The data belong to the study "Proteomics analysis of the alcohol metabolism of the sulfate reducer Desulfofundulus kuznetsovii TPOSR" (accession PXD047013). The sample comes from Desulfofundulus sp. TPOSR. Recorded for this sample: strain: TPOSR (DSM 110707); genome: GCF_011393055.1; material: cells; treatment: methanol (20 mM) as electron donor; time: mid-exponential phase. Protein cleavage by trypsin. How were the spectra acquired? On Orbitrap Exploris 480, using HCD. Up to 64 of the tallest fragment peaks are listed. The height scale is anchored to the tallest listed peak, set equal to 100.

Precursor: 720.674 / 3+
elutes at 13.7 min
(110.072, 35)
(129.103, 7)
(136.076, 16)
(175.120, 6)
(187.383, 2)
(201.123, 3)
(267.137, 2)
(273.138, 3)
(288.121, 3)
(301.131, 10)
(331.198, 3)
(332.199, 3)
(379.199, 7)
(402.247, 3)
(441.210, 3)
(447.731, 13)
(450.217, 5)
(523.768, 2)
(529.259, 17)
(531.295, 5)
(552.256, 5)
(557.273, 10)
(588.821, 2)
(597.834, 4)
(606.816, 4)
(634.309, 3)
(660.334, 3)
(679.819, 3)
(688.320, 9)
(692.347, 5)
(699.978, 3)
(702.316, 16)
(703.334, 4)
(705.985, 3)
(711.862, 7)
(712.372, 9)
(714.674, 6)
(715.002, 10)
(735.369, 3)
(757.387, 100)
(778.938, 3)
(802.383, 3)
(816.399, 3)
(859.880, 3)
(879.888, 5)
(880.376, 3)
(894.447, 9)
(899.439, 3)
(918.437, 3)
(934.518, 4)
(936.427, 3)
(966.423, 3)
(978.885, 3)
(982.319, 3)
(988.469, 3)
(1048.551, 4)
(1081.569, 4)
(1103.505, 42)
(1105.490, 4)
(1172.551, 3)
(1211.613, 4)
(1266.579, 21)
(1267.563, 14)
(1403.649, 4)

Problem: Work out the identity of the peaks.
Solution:
y1 +R	175.120
y3 +IN	402.247
y4 +E	531.295
y5 +E	660.334
y6 +P	757.387
y6^2+	379.199
y7 +H	894.447
y7^2+	447.731
y8^2+ +Y	529.259
y9 +D	1172.551
y14^2+	802.383
y15^2+ +D	859.880
b5	557.273
b8 +GTT	816.399
b10 +TA	988.469
b11 +D	1103.505
b11^2+	552.256
b12 +Y	1266.579
b13 +H	1403.649
b13^2+	702.316
b16^2+ +PEE	879.888
b17^2+ +I	936.427
b9-H2O	899.439
b9-H2O^2+	450.217
prec-H2O^3+	714.674
prec-NH3^3+	715.002
int YH-CO	273.138
int TAD	288.121
int YH	301.131
H immonium	110.072
Y immonium	136.076

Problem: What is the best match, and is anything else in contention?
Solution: GRVEDGTTTADYHPEEINR
P(correct): 0.99
Also possible: none close

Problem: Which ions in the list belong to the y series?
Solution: y1, y3, y4, y5, y6, y7, y8, y9, y14 and y15.